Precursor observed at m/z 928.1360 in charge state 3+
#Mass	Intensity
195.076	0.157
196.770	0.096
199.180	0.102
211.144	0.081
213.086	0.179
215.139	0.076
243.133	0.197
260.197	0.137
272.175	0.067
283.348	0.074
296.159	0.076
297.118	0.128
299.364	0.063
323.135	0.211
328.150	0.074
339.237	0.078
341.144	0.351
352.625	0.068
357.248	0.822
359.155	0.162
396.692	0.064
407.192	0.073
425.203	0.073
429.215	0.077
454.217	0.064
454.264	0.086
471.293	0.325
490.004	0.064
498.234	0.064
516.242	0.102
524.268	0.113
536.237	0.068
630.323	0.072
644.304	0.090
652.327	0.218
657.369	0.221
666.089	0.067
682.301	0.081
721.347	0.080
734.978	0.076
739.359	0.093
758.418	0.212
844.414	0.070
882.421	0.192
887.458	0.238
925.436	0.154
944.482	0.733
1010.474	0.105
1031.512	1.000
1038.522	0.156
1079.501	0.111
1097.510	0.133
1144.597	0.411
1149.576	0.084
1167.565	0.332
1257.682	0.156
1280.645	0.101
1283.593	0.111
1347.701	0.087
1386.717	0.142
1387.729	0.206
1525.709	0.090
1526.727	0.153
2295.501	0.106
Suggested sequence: ETQPPETVQSWIELLSGETWNPLK [very high, 99%]
Modified residues: none
Formula: C126H192N30O41
Theoretical neutral mass: 2781.3861 Da
Precursor mass error: +0.0 ppm
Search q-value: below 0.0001
Species: Dicentrarchus labrax
Measured neutral mass: 2781.386 Da
Order not shown by the fragments: E1-Q3, P4-E6, T7-V8, L23-K24
Identified fragments: 211.144 is int. PL, 213.086 is b(2)-H2O+, 215.139 is int. IE-CO, 243.133 is int. IE, 260.197 is y(2)+, 328.150 is int. PET, 339.237 is y(3)-H2O+, 341.144 is b(3)-H2O+, 357.248 is y(3)+, 359.155 is b(3)+, 425.203 is int. PPET, 429.215 is int. WIE, 454.264 is y(4)-NH3+, 471.293 is y(4)+, 516.242 is int. SWIE, 524.268 is int. PPETV, 536.237 is b(5)-NH3+, 652.327 is int. PPETVQ, 657.369 is y(5)+, 682.301 is b(6)+, 758.418 is y(6)+, 882.421 is b(8)+, 887.458 is y(7)+, 944.482 is y(8)+, 1010.474 is b(9)+, 1031.512 is y(9)+, 1079.501 is b(10)-H2O+, 1097.510 is b(10)+, 1144.597 is y(10)+, 1257.682 is y(11)+, 1283.593 is b(11)+, 1386.717 is y(12)+, 1387.729 is y(12)+ iso1, 1525.709 is b(13)+

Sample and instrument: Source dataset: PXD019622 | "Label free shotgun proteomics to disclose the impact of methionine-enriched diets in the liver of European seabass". The sample under study is from Dicentrarchus labrax. Conditions of this sample: material: liver; time: 85 days of feeding. The sample was digested using trypsin. The instrument used was Q Exactive.